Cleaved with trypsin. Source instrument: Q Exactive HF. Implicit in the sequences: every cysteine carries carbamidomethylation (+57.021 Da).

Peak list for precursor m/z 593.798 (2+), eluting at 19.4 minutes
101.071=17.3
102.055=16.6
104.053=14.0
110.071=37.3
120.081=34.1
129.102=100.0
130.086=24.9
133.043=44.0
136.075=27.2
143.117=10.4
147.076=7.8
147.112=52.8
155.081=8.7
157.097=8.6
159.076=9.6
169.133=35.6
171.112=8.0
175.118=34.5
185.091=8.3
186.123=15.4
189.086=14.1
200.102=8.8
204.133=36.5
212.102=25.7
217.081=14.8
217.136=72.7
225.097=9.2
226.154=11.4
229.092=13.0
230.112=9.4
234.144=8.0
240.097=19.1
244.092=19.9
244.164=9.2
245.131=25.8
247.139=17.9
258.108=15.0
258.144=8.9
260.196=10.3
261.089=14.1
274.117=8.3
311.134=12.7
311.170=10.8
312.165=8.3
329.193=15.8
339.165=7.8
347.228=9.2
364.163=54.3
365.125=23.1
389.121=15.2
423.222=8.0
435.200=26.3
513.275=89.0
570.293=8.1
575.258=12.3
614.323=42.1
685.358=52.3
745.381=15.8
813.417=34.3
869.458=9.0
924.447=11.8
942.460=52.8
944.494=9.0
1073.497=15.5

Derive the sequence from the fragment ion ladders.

The precursor has m/z 593.798 and charge 2+, which gives a neutral mass of 1185.581 Da.

y series, C-terminal end first, starting from the mass of water plus a proton (19.018):
y1 175.118: +156.100 = R
y3 329.193: +154.075 = possibly G + P
y5 513.275: +184.082 = possibly P + S
y6 614.323: +101.048 = T
y7 685.358: +71.035 = A
y8 813.417: +128.059 = Q
y9 942.460: +129.043 = E
y10 1073.497: +131.037 = M
End of the y ladder to MH+: 113.09 = L/I

From these steps alone: LMEQAT[gap 184.082][gap 154.075]R. Mass does not tell L from I, so L stands for either.

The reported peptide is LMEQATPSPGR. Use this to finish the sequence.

184.082: PS, 184.085 by calculation
154.075: PG, 154.074 by calculation
Calculated mass 1185.581 Da; observed 1185.581 Da.

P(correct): 0.99
Interpreted peaks:
* 101.071 = immonium Q
* 102.055 = immonium E
* 104.053 = immonium M
* 175.118 = y(1)
* 217.136 = a(2)
* 245.131 = b(2)
* 312.165 = y(3)-NH3
* 329.193 = y(3)
* 339.165 = internal-PSPG
* 513.275 = y(5)
* 614.323 = y(6)
* 685.358 = y(7)
* 813.417 = y(8)
* 924.447 = y(9)-H2O
* 942.460 = y(9)
* 1073.497 = y(10)